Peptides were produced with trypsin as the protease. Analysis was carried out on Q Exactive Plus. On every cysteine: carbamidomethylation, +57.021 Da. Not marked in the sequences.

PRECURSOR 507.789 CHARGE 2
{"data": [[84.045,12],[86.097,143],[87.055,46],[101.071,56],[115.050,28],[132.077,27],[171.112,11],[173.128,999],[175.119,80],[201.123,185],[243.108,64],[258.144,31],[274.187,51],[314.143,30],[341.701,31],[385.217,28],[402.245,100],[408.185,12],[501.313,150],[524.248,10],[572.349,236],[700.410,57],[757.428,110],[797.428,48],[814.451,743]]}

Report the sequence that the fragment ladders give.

The precursor m/z of 507.789 at charge 2+ translates to a neutral mass of 1013.563 Da.

y ladder from the C-terminus, baseline water + proton = 19.018:
y1 175.119: +156.101 = R
y2 274.187: +99.068 = V
y3 402.245: +128.058 = Q
y4 501.313: +99.068 = V
y5 572.349: +71.036 = A
y6 700.410: +128.061 = Q
y7 757.428: +57.018 = G
y8 814.451: +57.023 = G
Beyond the last y ion, up to the whole peptide (MH+): 200.12 = possibly L/I + S, or T + V

Reading the b ions from the N-terminus, with a proton (1.007) as the start:
b2 201.123: +200.116 = possibly L/I + S, or T + V
b3 258.144: +57.021 = G

The steps fix [gap 200.116]GGQAVQVR, where a mass stands for residues that they leave open.

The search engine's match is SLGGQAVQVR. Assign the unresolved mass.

- SL: calculated 200.116, observed 200.116
Its calculated mass is 1013.562 Da, and the precursor gives 1013.563.

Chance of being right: 99%
Identified fragments:
- y1, 175.119
- y2, 274.187
- y3, 402.245
- y4, 501.313
- y5, 572.349
- y6, 700.410
- y7, 757.428
- y8, 814.451
- b2, 201.123
- b3, 258.144
- y3-NH3, 385.217
- y8-NH3, 797.428
- a2, 173.128
- int. GG-CO, 87.055
- int. GG, 115.050
- int. LG, 171.112
- int. GGQ, 243.108
- int. GGQA, 314.143
- imm. Q-NH3, 84.045
- imm. L/I, 86.097
- imm. Q, 101.071